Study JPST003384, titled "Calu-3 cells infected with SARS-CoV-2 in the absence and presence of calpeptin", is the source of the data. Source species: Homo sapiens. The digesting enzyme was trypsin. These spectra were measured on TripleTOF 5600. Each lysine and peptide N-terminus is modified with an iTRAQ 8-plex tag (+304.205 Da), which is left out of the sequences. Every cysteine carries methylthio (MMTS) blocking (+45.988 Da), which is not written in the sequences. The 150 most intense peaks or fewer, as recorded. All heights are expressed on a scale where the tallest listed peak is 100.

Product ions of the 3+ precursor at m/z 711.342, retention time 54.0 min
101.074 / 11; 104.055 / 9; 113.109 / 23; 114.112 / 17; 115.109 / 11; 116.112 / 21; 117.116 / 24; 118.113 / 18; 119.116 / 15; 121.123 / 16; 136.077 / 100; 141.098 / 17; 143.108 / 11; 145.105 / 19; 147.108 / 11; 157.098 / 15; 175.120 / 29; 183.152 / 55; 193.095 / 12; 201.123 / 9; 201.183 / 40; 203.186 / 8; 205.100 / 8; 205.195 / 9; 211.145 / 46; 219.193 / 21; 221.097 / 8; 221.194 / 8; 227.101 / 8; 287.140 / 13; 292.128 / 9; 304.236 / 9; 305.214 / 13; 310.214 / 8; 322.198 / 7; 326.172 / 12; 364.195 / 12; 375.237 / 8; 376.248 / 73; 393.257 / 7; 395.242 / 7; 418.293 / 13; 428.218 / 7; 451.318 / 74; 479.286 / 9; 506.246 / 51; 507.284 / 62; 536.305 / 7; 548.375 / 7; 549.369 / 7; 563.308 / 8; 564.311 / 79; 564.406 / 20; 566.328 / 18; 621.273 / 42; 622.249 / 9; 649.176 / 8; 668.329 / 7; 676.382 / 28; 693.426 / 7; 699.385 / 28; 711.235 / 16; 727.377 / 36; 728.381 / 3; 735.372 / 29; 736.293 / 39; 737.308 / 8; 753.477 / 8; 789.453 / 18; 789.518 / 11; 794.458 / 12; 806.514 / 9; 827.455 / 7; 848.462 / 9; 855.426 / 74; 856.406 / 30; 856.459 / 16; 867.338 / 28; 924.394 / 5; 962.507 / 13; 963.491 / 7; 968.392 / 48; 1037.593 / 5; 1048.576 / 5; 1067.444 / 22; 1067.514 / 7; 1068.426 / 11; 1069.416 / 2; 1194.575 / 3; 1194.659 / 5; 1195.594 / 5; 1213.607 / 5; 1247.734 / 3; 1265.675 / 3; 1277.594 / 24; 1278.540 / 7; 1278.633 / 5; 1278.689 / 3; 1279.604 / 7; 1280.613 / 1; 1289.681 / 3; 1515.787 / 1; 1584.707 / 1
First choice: AMGYQPLVTMDDAMER
Est. probability: 0.99
Molecular formula: C83[13C]7H146N23[15N]O29S3 | Bond coverage: 12 of 15 | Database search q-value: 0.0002 | From protein: Sterol-4-alpha-carboxylate 3-dehydrogenase, decarboxylating (NSDHL, Q15738) | Position in protein: 346-361 | Precursor neutral mass: 2131.004 Da | Stretches of unproven order: P6-L7, A13-E15
Fragment ions: 175.120 y1, 506.246 y4, 621.273 y5, 736.293 y6, 867.338 y7, 968.392 y8, 1067.444 y9, 1277.594 y11, 376.248 b1, 507.284 b2, 564.311 b3, 727.377 b4, 855.426 b5, 1265.675 b9, 287.140 y2-NH3, 699.385 a4, 201.123 int. VT, 211.145 int. PL, 292.128 int. YQ, 310.214 int. PLV, 104.055 imm(M), 136.077 imm(Y), 305.214 tag ion, 113.109 reporter ion, 114.112 reporter ion, 115.109 reporter ion, 116.112 reporter ion, 117.116 reporter ion, 118.113 reporter ion, 119.116 reporter ion, 121.123 reporter ion, 728.381 b4 isotope